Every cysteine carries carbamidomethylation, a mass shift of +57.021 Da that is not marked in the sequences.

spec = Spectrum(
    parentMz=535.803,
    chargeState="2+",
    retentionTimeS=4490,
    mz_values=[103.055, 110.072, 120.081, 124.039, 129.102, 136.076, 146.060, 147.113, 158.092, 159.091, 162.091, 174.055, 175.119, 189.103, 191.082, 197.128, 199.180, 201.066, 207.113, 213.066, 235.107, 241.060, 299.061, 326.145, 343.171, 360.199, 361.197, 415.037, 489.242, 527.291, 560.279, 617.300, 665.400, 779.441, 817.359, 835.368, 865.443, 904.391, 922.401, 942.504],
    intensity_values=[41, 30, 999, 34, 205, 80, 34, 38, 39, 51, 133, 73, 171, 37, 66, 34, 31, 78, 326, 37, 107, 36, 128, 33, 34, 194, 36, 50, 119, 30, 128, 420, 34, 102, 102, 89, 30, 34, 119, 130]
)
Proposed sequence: KYNYTLLR
Chance of being right: 90%
Theoretical neutral mass: 1069.5920 Da
Matched intensity: 13%
Bonds covered: 4 of 7
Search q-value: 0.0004
Protein: UBX domain-containing protein 6 (UBXN6, Q9BZV1)
Protein positions: 333-340
Species: Homo sapiens
Matched peaks:
y1	175.12
y7	942.50
y6	779.44
imm(Y)	136.08
y1-NH3	158.09
y5	665.40
precursor-NH3++	527.29

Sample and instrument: In terms of species, the sample is from Homo sapiens. Experimental condition: material: brain tissue; clinical group: control. Digestion: trypsin. The fragmentation method was HCD, and the measurements were made on Q Exactive HF.